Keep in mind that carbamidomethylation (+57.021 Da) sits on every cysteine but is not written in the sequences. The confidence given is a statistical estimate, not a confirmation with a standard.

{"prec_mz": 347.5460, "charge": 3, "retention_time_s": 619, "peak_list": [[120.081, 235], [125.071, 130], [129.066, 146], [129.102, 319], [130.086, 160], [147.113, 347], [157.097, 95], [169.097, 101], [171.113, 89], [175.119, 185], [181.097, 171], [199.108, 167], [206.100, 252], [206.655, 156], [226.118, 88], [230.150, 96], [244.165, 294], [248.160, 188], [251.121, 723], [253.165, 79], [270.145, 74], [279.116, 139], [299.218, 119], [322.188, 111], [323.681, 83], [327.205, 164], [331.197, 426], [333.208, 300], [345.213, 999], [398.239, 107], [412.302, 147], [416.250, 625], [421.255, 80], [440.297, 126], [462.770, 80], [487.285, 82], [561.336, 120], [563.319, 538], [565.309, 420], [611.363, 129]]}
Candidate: IRGINGVSPK
Assignment confidence: very strong, 99%
Could also be: none
Modified residues: none
Chemical formula: C45H81N15O13
Calculated monoisotopic mass: 1039.6138 Da
Bond coverage: 6 of 9
Organism: Mus musculus
Stretches of unproven order: I1-I4
Annotated peaks: {"129.102": "y1-H2O", "130.086": "y1-NH3", "147.113": "y1", "157.097": "y3-H2O++", "244.165": "y2", "253.165": "b2-NH3", "299.218": "a3", "331.197": "y3", "412.302": "a4", "440.297": "b4", "487.285": "y5", "611.363": "b6"}

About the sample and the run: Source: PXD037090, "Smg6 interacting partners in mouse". Taxonomy: Mus musculus. Recorded for this sample: material: testis lysate; treatment: immunoprecipitation with anti-SMG7. Digest: trypsin. Data were collected with HCD fragmentation on LTQ Orbitrap Elite.